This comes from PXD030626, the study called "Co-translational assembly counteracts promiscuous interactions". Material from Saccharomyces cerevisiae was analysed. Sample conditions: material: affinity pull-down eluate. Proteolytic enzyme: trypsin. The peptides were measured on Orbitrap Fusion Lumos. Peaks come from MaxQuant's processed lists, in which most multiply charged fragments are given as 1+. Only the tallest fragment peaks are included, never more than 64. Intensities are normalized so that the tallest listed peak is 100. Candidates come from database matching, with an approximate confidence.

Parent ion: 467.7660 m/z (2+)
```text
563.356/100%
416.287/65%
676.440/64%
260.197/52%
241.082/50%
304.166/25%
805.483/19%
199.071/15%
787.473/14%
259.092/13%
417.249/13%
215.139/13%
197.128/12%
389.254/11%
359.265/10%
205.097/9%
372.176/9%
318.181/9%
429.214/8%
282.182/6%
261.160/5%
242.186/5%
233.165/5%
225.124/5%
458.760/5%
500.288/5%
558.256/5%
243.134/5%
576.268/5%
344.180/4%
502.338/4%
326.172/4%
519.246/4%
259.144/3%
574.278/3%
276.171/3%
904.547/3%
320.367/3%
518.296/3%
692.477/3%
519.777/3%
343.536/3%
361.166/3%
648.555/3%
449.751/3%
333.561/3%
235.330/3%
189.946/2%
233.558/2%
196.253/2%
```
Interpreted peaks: 563.356 -> y5, 416.287 -> y4, 676.440 -> y6, 260.197 -> y2, 241.082 -> b2-H2O, 304.166 -> internal-FGV, 805.483 -> y7, 787.473 -> y7-H2O, 259.092 -> b2, 417.249 -> internal-LFGV, 215.139 -> internal-EL-CO, 359.265 -> y3, 205.097 -> internal-FG, 372.176 -> b3, 318.181 -> internal-LFG, 282.182 -> y5^2, 261.160 -> internal-LF, 242.186 -> y2-H2O, 233.165 -> internal-LF-CO, 225.124 -> internal-EL-H2O, 458.760 -> precursor-H2O^2, 558.256 -> b5-H2O, 243.134 -> internal-EL, 576.268 -> b5, 344.180 -> a3, 519.246 -> b4
Shortlist:
1. [+42.0106]-SELFGVLK | almost certain, 99%
Elemental formula: C44H71N9O13 | Mass error: +0.3 ppm | Explained intensity: 83% | Bonds covered: 6 of 7 | From protein: U3 small nucleolar RNA-associated protein MPP10 (MPP10, P47083) | Measured neutral mass: 933.517 Da | Residues the ladder does not order: L7-K8